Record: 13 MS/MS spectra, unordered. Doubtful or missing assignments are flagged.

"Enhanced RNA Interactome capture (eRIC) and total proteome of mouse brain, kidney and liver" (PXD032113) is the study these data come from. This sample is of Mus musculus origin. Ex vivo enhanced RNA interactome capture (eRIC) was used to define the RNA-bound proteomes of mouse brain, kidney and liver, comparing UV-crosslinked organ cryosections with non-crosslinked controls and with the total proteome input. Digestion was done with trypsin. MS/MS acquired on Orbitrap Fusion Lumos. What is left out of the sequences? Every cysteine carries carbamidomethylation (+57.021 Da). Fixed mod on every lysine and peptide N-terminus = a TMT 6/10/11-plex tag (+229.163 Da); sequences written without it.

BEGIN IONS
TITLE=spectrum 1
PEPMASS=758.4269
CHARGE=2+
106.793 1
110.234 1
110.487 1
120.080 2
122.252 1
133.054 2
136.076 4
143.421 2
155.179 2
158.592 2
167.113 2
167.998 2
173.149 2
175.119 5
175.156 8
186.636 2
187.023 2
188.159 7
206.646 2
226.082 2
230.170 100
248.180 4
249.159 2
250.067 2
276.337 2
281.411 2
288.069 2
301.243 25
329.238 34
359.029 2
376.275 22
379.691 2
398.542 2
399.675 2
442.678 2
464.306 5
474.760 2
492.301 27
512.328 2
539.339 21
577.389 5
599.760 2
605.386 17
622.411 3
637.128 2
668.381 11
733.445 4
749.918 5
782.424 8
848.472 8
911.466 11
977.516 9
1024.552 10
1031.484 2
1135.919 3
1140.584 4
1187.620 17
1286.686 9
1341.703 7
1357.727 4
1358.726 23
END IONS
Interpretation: VYLQN(+0.98)EYK (confidence 80%); VYLQ(+0.98)NEYK (confidence 20%)
Positional isomers that this scan does not fully resolve.
Fragment assignments for the first candidate:
ion	m/z
Imm-Y	136.076
intact tag	230.170
a1	301.243
b1	329.238
y1	376.275
a2	464.306
b2	492.301
y2	539.339
a3	577.389
b3	605.386
y3	668.381
b4	733.445
precursor-NH3^2	749.918
b5	848.472
y5	911.466
b6	977.516
y6	1024.552
b7	1140.584
y7	1187.620

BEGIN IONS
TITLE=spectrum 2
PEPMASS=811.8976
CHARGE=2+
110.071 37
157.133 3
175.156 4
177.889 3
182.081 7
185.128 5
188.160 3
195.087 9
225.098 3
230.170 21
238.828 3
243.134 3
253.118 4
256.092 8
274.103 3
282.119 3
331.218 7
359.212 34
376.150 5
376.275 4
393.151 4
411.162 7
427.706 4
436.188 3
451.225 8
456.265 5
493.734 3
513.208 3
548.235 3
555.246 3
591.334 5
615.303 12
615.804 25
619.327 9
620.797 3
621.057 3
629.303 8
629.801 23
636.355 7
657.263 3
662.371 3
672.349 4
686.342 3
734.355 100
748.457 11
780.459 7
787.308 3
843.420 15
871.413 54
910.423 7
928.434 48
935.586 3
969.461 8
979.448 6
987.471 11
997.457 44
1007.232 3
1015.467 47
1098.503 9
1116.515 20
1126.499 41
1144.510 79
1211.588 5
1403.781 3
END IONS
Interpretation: EPYDHGSEILAY (confidence 99%)
Monoisotopic mass: 1621.7827 Da; Share of listed intensity explained: 78%; Termini: one end was not made by the enzyme
Fragment assignments:
ion	m/z
Imm-H	110.071
internal-LA-CO	157.133
y1	182.081
internal-LA	185.128
internal-HG	195.087
intact tag	230.170
internal-EI	243.134
y2	253.118
internal-GSE-H2O	256.092
internal-GSE	274.103
internal-HGS	282.119
a1	331.218
b1	359.212
internal-PYD	376.150
internal-HGSE	411.162
b2	456.265
y9-H2O^2	493.734
internal-PYDH	513.208
a3	591.334
b3	619.327
b9^2	629.303
internal-PYDHGS	657.263
b4	734.355
a5	843.420
b5	871.413
b6-H2O	910.423
b6	928.434
a7	987.471
b7-H2O	997.457
b7	1015.467
a8	1116.515
b8-H2O	1126.499
b8	1144.510

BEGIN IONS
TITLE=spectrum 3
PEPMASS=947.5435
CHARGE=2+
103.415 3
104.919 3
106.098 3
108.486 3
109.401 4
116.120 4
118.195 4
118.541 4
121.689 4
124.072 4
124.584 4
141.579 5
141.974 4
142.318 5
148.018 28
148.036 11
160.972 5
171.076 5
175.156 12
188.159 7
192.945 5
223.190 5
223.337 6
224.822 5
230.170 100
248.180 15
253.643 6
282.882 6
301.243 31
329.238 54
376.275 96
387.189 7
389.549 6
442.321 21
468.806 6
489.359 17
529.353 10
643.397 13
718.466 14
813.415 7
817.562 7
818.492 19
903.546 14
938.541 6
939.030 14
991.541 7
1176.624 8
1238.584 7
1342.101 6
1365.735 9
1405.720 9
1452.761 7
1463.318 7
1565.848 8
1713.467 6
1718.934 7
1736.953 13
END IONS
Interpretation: VLSNTGW(+3.99)GQTQIK (confidence 85%)
Monoisotopic mass: 1893.0726 Da; Share of listed intensity explained: 62%
Fragment assignments:
ion	m/z
intact tag	230.170
a1	301.243
b1	329.238
y1	376.275
b2	442.321
y2	489.359
b3	529.353
b4	643.397
y4	718.466
y6	903.546
precursor-H2O^2	938.541
precursor-NH3^2	939.030
b7	991.541
b9	1176.624
y10	1365.735
b11	1405.720
y11	1452.761
y12	1565.848

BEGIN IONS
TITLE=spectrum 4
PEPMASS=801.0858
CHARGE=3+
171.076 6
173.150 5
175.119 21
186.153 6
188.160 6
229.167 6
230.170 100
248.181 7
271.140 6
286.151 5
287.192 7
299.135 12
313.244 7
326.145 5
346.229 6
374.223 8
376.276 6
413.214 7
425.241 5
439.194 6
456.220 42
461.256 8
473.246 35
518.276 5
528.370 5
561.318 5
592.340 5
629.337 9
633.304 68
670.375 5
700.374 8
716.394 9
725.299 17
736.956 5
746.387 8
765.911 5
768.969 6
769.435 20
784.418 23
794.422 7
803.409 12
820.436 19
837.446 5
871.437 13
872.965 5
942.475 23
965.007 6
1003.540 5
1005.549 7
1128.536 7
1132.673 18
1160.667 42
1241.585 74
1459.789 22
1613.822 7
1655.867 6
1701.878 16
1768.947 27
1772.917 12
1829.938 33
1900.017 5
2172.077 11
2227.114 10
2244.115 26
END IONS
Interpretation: GSSGDLGKP(+15.99)GEAGNAGVP(+15.99)GQR (confidence 75%)
Fragment assignments:
ion	m/z
internal-P(+15.99)G	171.076
y1	175.119
intact tag	230.170
y2-NH3	286.151
b1	287.192
internal-P(+15.99)GQ	299.135
a2	346.229
b2	374.223
y4-NH3	456.220
b3	461.256
y4	473.246
b4	518.276
internal-LGK	528.370
y6	629.337
b5	633.304
y7	700.374
b6	746.387
b12^2	765.911
b13^2	794.422
b7	803.409
y9	871.437
y10	942.475
b17^2	965.007
y12	1128.536
a8	1132.673
b8	1160.667
y13	1241.585
b11	1459.789
y15	1655.867
b14	1701.878
y16	1768.947
b15	1772.917
b16	1829.938

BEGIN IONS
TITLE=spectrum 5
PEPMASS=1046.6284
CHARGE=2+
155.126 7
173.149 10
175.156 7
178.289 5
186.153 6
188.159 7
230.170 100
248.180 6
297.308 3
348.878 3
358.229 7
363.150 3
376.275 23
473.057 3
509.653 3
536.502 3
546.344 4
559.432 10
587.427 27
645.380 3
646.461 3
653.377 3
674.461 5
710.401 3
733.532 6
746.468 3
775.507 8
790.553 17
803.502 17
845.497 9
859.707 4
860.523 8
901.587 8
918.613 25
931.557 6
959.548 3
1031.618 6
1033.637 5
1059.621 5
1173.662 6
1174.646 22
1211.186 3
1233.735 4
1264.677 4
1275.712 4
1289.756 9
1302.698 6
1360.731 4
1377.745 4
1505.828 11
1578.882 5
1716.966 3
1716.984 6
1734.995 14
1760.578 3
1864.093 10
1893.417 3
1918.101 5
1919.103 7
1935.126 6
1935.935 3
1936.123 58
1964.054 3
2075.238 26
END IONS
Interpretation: KSEGSP(+15.99)NQGKK (confidence 65%)
Fragment assignments:
ion	m/z
intact tag	230.170
y1	376.275
a1	559.432
b1	587.427
y8^2	645.380
a2	646.461
b2	674.461
y2	733.532
a3	775.507
y3	790.553
b3	803.502
b4	860.523
y4-NH3	901.587
y4	918.613
b7	1174.646
y8	1289.756
b8	1302.698
y10	1505.828
b10	1716.984

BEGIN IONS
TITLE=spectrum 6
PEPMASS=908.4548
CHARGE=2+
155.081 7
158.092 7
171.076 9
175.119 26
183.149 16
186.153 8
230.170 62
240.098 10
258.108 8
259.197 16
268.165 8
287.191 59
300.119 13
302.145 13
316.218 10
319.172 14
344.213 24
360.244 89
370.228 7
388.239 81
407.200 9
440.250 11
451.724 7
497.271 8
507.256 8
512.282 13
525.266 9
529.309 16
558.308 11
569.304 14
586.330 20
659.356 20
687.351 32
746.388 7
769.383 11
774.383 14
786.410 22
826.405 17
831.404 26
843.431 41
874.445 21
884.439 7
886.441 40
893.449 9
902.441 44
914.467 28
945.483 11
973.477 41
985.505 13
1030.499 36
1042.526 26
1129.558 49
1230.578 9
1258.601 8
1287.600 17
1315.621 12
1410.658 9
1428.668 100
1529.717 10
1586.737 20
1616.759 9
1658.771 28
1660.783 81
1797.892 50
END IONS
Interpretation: GTP(+15.99)GESGAAGP(+15.99)SGPIGSR (confidence 75%)
Fragment assignments:
ion	m/z
internal-GP	155.081
y1-NH3	158.092
internal-P(+15.99)G	171.076
y1	175.119
intact tag	230.170
internal-GP(+15.99)S-H2O	240.098
internal-GP(+15.99)S	258.108
a1	259.197
internal-GPI	268.165
b1	287.191
internal-P(+15.99)GE	300.119
y3-NH3	302.145
y3	319.172
a2	360.244
b2-H2O	370.228
b2	388.239
y5-NH3	512.282
internal-P(+15.99)SGPIG	525.266
y5	529.309
b4	558.308
y6-NH3	569.304
y6	586.330
a5	659.356
b5	687.351
a6	746.388
y8-NH3	769.383
b6	774.383
y8	786.410
y9-NH3	826.405
b7	831.404
y9	843.431
a8	874.445
b8	902.441
y10	914.467
a9	945.483
b9	973.477
y11	985.505
b10	1030.499
y12	1042.526
y13	1129.558
b12	1230.578
y14	1258.601
b13	1287.600
y15	1315.621
y16-H2O	1410.658
y16	1428.668
y17	1529.717

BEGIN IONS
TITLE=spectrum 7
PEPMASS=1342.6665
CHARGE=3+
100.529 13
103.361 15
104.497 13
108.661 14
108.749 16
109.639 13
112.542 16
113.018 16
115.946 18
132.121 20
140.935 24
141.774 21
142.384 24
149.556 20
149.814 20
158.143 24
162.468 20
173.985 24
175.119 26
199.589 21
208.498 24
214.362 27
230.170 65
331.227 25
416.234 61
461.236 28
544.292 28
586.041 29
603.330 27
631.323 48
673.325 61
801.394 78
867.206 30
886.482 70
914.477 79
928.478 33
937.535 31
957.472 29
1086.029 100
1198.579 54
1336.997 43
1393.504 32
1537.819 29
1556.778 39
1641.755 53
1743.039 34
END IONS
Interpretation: GEAGSP(+15.99)GIP(+15.99)GP(+15.99)KGEDGKDGSP(+15.99)GEP(+15.99)GANGLP(+15.99)GAAGER (confidence 40%)
Fragment assignments:
ion	m/z
y1	175.119
intact tag	230.170
b2	416.234
b4	544.292
a5	603.330
b5	631.323
y7	673.325
b7	801.394
a8	886.482
b8	914.477
b15^2	928.478
y10	957.472
y21^2	1086.029
y13	1198.579
precursor-NH3^3	1336.997
b12-NH3	1537.819
y18	1641.755

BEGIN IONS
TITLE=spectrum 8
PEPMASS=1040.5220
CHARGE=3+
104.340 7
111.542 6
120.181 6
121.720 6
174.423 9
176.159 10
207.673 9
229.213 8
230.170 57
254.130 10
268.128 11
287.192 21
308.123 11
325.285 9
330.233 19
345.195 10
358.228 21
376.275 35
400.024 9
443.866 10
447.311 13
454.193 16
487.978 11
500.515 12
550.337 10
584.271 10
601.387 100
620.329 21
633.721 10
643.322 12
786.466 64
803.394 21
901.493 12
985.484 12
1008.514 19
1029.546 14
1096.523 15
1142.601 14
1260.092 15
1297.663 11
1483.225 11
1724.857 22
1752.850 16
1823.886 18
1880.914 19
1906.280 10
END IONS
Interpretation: GAP(+15.99)GDRGEAGPP(+15.99)GPAGFAGPP(+15.99)GADGQPGAK (confidence 65%)
Fragment assignments:
ion	m/z
intact tag	230.170
internal-GPP(+15.99)	268.128
b1	287.192
a2	330.233
b2	358.228
y1	376.275
y2	447.311
internal-PP(+15.99)GAD	454.193
y4	601.387
y11^2	620.329
b5	643.322
y6	786.466
b16^2	803.394
y7	901.493
b8	985.484
y9	1029.546
b10-NH3	1096.523
y10	1142.601
b26^2	1260.092
a17	1724.857
b17	1752.850
b18	1823.886
b19	1880.914

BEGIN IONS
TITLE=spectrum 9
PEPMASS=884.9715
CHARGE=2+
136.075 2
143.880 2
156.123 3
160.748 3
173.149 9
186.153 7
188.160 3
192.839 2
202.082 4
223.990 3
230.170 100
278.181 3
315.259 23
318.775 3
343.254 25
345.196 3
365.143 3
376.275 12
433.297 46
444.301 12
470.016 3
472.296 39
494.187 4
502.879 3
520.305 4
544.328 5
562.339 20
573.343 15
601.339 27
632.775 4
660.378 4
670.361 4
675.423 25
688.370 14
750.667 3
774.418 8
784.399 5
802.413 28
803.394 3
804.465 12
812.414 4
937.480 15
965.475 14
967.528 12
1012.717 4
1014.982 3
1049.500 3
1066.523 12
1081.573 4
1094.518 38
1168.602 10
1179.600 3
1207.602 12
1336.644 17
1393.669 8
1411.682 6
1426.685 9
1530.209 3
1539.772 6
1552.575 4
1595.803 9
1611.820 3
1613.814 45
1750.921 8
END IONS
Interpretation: LEESNYELEGK (confidence 99%)
Monoisotopic mass: 1767.9296 Da; Share of listed intensity explained: 78%; Termini: one end was not made by the enzyme
Fragment assignments:
ion	m/z
Imm-Y	136.075
internal-SN	202.082
intact tag	230.170
a1	315.259
b1	343.254
internal-SNY	365.143
y1	376.275
y2	433.297
a2	444.301
b2	472.296
internal-ESNY	494.187
y3-H2O	544.328
y3	562.339
a3	573.343
b3	601.339
a4	660.378
b4-H2O	670.361
y4	675.423
b4	688.370
a5	774.418
b5-H2O	784.399
b5	802.413
y5	804.465
a6	937.480
b6	965.475
y6	967.528
a7	1066.523
y7	1081.573
b7	1094.518
y8	1168.602
b8	1207.602
b9	1336.644
b10	1393.669
y10	1426.685

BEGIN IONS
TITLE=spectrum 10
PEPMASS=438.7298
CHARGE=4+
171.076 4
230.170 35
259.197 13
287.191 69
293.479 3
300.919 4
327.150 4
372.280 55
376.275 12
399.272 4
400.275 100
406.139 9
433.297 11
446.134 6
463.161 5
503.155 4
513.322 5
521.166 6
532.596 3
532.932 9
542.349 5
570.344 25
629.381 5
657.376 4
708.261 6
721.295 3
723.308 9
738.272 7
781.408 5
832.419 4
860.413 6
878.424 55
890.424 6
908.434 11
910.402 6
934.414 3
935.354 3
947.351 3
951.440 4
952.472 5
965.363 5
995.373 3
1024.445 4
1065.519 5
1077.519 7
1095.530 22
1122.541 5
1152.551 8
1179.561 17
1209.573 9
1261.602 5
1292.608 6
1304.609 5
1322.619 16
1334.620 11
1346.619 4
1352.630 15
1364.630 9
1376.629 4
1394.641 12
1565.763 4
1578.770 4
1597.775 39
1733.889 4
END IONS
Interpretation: unknown

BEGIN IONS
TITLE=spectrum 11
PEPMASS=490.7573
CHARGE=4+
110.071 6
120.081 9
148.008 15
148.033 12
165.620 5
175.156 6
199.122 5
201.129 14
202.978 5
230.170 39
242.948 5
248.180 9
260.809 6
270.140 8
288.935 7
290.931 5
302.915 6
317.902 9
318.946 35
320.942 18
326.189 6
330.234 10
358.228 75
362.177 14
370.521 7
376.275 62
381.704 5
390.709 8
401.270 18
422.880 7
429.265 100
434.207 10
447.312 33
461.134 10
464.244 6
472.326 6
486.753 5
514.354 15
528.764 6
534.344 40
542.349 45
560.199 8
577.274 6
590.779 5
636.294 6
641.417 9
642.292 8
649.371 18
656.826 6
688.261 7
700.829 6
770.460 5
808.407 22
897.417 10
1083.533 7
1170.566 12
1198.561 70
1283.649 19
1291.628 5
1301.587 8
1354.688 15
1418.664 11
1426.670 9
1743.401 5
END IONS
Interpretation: QALVEFENIDSAK, carrying a calcium ion in place of two protons (+37.947 Da) at an undetermined site (confidence 90%)
Fragment assignments:
ion	m/z
Imm-F	120.081
intact tag	230.170
a1	330.234
b1	358.228
y1	376.275
a2	401.270
b2	429.265
y2	447.312
a3	514.354
y3	534.344
b3	542.349
b4	641.417
y4	649.371
y10-H2O^2	700.829
b5	808.407
a8	1170.566
b8	1198.561
y9-H2O	1301.587
y10	1418.664
b10	1426.670

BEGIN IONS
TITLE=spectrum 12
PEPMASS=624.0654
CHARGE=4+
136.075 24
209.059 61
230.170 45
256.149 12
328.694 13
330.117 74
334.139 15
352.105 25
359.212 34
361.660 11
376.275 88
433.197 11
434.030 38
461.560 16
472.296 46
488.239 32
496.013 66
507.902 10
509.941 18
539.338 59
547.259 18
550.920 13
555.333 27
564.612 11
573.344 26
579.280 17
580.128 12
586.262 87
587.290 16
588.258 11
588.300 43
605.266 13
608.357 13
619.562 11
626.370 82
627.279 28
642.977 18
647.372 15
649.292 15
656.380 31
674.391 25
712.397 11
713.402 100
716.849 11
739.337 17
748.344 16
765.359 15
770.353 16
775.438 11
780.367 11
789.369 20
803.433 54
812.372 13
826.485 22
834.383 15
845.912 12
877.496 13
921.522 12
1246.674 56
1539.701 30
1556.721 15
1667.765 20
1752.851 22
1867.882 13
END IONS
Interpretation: ELTTEIDNNIEQISSYK and a calcium ion in place of two protons (+37.947 Da), position not fixed by the fragments (confidence 90%)
Fragment assignments:
ion	m/z
Imm-Y	136.075
intact tag	230.170
b1	359.212
y1	376.275
b2	472.296
y2	539.338
b3-H2O	555.333
b3	573.344
y3-H2O	608.357
precursor-H2O^4	619.562
y3	626.370
b4-H2O	656.380
b4	674.391
y4	713.402
a5	775.438
y11-H2O^2	780.367
y11^2	789.369
b5	803.433
y5	826.485
y12^2	845.912
b11	1539.701
b12	1667.765
b14	1867.882

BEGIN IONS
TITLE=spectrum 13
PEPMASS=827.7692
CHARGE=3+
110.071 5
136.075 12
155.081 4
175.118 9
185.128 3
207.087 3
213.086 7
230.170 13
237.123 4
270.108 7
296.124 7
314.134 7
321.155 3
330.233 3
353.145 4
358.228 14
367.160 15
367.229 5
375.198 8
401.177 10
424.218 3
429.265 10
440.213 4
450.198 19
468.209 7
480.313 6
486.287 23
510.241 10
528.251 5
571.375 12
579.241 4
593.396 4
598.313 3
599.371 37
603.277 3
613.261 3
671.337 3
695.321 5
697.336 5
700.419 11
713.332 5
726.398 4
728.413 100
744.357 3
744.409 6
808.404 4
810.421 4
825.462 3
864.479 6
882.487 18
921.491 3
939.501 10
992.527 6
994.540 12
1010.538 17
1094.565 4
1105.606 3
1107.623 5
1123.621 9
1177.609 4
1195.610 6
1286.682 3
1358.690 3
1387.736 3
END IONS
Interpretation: QAGIEPGPDTYLALLNAH(+15.99)AER (confidence 75%)
Fragment assignments:
ion	m/z
Imm-H	110.071
Imm-Y	136.075
internal-PG	155.081
y1	175.118
internal-LA	185.128
internal-PD	213.086
intact tag	230.170
internal-GPD	270.108
internal-PDT-H2O	296.124
internal-PDT	314.134
a1	330.233
b1	358.228
internal-PGPD	367.160
y3	375.198
b2	429.265
internal-PGPDT	468.209
b3	486.287
y4-H2O	510.241
y4	528.251
a4	571.375
b4	599.371
y6-H2O	695.321
a5	700.419
y6	713.332
b5	728.413
y7-H2O	808.404
b6	825.462
b7-H2O	864.479
b7	882.487
y8-H2O	921.491
y8	939.501
y9-H2O	992.527
y9	1010.538
b9	1094.565
y10-H2O	1105.606
y10	1123.621
b10-H2O	1177.609
b10	1195.610
y11	1286.682
y12	1387.736